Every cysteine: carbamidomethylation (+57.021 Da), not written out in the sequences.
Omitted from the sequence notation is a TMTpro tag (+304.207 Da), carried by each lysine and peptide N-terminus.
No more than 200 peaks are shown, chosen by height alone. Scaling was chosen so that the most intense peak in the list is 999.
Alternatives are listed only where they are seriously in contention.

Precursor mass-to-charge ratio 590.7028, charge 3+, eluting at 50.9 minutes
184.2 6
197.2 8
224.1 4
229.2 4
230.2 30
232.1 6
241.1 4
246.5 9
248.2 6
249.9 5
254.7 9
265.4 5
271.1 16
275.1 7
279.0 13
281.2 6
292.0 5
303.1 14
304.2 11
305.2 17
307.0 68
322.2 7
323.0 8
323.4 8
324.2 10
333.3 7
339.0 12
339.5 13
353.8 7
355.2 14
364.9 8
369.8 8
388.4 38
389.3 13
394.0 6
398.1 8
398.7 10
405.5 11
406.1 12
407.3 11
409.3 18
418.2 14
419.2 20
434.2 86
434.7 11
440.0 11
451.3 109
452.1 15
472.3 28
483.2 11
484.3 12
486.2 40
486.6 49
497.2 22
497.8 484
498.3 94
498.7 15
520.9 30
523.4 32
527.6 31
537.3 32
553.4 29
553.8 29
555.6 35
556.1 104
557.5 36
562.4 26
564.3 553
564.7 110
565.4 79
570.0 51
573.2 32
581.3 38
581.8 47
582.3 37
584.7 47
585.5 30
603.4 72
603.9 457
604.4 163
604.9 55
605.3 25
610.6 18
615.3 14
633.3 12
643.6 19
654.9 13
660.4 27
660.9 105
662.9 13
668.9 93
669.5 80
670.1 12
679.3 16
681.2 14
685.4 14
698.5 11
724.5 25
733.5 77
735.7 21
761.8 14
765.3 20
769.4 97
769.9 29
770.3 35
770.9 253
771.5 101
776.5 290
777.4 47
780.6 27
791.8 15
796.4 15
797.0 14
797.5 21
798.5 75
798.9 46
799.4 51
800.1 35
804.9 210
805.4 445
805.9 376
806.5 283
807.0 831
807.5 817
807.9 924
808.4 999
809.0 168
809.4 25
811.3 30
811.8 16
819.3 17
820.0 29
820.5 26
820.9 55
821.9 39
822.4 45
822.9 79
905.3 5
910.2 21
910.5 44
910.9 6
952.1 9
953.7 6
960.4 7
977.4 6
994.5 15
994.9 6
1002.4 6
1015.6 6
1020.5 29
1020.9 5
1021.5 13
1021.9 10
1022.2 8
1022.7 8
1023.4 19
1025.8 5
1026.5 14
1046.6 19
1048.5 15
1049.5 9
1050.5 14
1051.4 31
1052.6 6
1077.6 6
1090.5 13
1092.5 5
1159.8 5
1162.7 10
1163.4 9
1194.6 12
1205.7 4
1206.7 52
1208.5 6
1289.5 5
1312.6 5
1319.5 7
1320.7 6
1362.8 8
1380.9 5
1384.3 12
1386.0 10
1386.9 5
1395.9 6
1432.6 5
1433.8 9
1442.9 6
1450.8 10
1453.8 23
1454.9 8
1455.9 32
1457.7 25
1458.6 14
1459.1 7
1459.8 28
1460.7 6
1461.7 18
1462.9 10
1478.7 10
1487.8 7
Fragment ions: 564.3 y_2, 497.8 b_3(2+), 603.9 b_5(2+), 776.5 y_4, 451.3 y_1, 660.9 b_6(2+), 668.9 y_6(2+), 434.2 b_1, 1206.7 b_5, 777.4 y_4+i, 562.4 b_2, 452.1 y_1+i
Hits: {"EQKPDIK": "99%"}
Mods: only the fixed ones
Formula: C61[13C]21H139N13[15N]6O22
Monoisotopic mass: 1769.0869 Da
Precursor error: -0.2 ppm
Intensity explained: 20%
Cleavages seen: 5 of 6
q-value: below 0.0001
Protein match: O-phosphoserine sulfhydrylase (KY5_3048c, A0A291Q970)
Measured neutral mass: 1769.087 Da
Order not fixed by the main ion series: P4-D5

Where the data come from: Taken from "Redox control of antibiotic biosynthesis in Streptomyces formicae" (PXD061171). The sample was taken from Streptomyces formicae. Recorded for this sample: material: whole-cell biomass; medium: SFM agar; time: 5 days growth. The protein sample was treated with trypsin for digestion. Precursors were fragmented using CID; instrument: Orbitrap Eclipse. MS2 resolution: low (0.5 m/z tolerance).